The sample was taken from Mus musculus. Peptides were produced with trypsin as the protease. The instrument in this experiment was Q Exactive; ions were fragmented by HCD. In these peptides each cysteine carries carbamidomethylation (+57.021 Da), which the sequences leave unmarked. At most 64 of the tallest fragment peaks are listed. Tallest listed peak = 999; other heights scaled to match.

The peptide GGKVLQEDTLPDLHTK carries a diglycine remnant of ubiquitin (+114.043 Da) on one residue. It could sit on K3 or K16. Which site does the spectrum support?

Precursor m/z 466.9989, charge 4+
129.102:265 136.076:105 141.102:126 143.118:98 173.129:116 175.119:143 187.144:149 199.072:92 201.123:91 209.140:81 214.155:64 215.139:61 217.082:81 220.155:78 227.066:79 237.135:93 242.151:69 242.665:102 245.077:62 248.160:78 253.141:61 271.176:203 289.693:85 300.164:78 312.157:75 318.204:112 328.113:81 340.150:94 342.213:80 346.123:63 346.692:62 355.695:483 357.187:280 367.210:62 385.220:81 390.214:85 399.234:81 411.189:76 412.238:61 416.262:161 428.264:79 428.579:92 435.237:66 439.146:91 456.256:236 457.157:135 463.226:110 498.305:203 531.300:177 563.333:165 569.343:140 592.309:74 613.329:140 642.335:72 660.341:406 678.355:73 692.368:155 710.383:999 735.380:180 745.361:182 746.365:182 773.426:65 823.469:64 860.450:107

K3 fits y6++ at 355.695, b3 at 357.187 and y6 at 710.383; the alternative, K16, fails to. Localized to K3: GGK[+114.0429]VLQEDTLPDLHTK.

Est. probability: 0.99
Peaks accounted for: [(248.160, "y2"), (385.220, "y3"), (498.305, "y4"), (613.329, "y5"), (710.383, "y6"), (355.695, "y6++"), (823.469, "y7"), (412.238, "y7++"), (357.187, "b3"), (456.256, "b4"), (569.343, "b5"), (129.102, "y1-H2O"), (367.210, "y3-H2O"), (692.368, "y6-H2O"), (346.692, "y6-H2O++"), (428.264, "a4"), (328.113, "int. EDT-H2O"), (346.123, "int. EDT"), (399.234, "int. GK[+114.0429]V"), (463.226, "int. PDLH")]